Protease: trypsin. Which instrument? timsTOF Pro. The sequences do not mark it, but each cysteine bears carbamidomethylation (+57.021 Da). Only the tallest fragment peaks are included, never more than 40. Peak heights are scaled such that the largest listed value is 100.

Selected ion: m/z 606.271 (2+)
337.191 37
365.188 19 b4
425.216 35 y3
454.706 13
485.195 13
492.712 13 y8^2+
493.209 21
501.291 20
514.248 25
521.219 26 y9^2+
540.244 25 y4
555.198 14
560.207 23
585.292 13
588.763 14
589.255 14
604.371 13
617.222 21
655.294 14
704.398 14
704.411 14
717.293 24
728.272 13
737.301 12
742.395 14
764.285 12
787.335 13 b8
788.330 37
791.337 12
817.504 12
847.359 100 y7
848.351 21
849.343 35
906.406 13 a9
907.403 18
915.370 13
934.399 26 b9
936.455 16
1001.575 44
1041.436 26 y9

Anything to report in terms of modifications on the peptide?
Nope.

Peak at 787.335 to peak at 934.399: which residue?
gap=147.064; residue=phenylalanine (F); residue mass=147.068

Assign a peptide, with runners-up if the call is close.
1. AVGHGSYDFMK, probability 0.99

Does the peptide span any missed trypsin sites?
There are none.

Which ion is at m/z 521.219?
The ion at m/z 521.219 is y9^2+, corresponding to the last 9 residues (GHGSYDFMK), charge 2+.

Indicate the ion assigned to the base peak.
The signal at m/z 847.359 is annotated y7: the last 7 residues (GSYDFMK), charge 1+.